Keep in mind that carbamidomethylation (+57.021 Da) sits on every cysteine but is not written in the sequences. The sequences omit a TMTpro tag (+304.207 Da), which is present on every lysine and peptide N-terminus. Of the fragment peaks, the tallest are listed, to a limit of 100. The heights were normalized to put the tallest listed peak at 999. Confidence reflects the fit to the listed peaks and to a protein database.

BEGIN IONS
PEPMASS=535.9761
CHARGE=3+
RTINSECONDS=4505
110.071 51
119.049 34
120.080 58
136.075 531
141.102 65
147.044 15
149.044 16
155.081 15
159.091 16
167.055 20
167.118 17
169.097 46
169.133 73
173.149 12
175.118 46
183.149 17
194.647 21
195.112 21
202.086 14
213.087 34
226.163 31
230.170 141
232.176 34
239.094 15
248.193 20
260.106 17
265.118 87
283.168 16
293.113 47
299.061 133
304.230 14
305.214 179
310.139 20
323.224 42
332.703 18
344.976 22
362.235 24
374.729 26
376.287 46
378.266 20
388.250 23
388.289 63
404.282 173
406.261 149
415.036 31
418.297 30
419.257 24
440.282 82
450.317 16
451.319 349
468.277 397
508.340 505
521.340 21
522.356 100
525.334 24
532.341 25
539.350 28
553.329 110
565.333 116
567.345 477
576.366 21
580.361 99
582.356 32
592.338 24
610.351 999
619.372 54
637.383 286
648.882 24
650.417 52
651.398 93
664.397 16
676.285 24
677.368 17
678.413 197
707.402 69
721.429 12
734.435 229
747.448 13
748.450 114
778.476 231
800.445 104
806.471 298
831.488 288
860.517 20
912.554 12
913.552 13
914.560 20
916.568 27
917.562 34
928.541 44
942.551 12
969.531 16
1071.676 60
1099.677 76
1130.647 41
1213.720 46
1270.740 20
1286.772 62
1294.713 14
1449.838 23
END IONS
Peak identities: 120.080 F immonium; 136.075 Y immonium; 155.081 internal GP; 226.163 y1^2+; 265.118 internal YE-CO; 293.113 internal YE; 305.214 intact tag; 378.266 a1; 406.261 b1; 451.319 y1; 508.340 y2; 525.334 a2; 553.329 b2; 582.356 a3; 592.338 b3-H2O; 610.351 b3; 619.372 y3-H2O; 637.383 y3; 707.402 b4; 778.476 a5; 800.445 y4; 806.471 b5; 969.531 b6
Sequence: TFGPVYEGK
Assignment confidence: near certain
Runners-up: -
PTMs: only the fixed ones
Molecular formula: C63[13C]14H118N12[15N]4O20
Bonds covered: 8 of 8
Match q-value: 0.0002
Species: Mus musculus
Measured neutral mass: 1604.906 Da
Likely interfering peptide: VYPPVPAEK (3+), giving 567.345 b2; 580.361 y2; 651.398 y3; 664.397 b3; 748.450 y4; 860.517 b5

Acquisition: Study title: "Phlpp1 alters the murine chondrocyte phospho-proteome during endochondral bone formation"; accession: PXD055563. Derived from Mus musculus. Conditions of this sample: material: chondrocytes; extract: total protein (unenriched); fraction: 10. The proteins were cleaved with trypsin. Instrument of acquisition: Orbitrap Fusion Lumos.